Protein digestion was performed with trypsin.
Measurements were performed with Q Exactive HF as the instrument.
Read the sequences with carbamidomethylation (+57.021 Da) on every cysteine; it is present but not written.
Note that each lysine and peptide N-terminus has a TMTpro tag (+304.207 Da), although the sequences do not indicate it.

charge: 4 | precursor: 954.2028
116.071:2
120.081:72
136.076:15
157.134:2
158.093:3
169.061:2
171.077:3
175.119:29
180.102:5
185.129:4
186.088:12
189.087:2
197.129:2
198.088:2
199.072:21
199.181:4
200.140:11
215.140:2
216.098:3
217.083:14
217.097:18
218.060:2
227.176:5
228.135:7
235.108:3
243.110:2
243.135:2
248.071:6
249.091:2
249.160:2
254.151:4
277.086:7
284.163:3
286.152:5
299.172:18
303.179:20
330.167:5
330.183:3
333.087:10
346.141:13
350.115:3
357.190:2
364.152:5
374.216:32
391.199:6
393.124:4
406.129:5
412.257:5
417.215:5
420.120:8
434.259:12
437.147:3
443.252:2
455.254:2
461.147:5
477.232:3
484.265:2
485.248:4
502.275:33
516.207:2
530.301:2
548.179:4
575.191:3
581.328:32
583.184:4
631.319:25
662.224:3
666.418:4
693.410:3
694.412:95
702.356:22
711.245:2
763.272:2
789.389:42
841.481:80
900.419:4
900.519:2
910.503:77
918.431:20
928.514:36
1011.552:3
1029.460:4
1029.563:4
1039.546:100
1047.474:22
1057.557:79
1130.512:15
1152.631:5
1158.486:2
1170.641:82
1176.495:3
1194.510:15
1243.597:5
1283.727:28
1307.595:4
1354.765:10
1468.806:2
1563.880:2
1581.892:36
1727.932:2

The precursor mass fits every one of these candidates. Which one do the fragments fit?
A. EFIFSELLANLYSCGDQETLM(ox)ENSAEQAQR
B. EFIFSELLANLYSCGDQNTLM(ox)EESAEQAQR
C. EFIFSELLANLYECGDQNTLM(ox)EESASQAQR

Which one? B, EFIFSELLANLYSCGDQNTLM(ox)EESAEQAQR. How many b and y ions does each candidate match? 18 for A, 22 for B and 15 for C.

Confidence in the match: secure, 99%
Fragment ions:
120.081	F immonium
136.076	Y immonium
157.134	int(LA-CO)
158.093	y1-NH3
175.119	y1
185.129	int(LA)
186.088	int(AN)
189.087	int(SE-CO)
197.129	int(TL-H2O)
198.088	int(NT-H2O)
199.072	int(SE-H2O)
199.181	int(LL-CO)
200.140	int(NL-CO)
215.140	int(TL)
216.098	int(NT)
217.083	int(SE)
217.097	int(FS-H2O)
218.060	int(CG)
227.176	int(LL)
228.135	int(NL)
235.108	int(FS)
243.110	int(QN)
243.135	int(EL)
248.071	int(SC)
249.091	int(M(ox)E-CO)
277.086	int(M(ox)E)
286.152	y2-NH3
299.172	int(LAN)
303.179	y2
330.167	int(SEL)
333.087	int(CGD)
346.141	int(FSE-H2O)
357.190	y3-NH3
364.152	int(FSE)
374.216	y3
391.199	int(NLY)
406.129	int(M(ox)EE)
412.257	int(LLAN)
420.120	int(SCGD)
434.259	b1
443.252	int(SELL)
461.147	int(CGDQ)
484.265	y4-H2O
485.248	y4-NH3
502.275	y4
581.328	b2
631.319	y5
666.418	a3
694.412	b3
702.356	y6
789.389	y7
841.481	b4
900.419	y8-H2O
900.519	a5
910.503	b5-H2O
918.431	y8
928.514	b5
1029.460	y9-H2O
1029.563	a6
1039.546	b6-H2O
1047.474	y9
1057.557	b6
1130.512	y10-CH4SO
1152.631	b7-H2O
1170.641	b7
1176.495	y10-H2O
1194.510	y10
1243.597	y11-CH4SO
1283.727	b8
1307.595	y11
1354.765	b9
1468.806	b10
1563.880	b11-H2O
1581.892	b11
1727.932	b12-NH3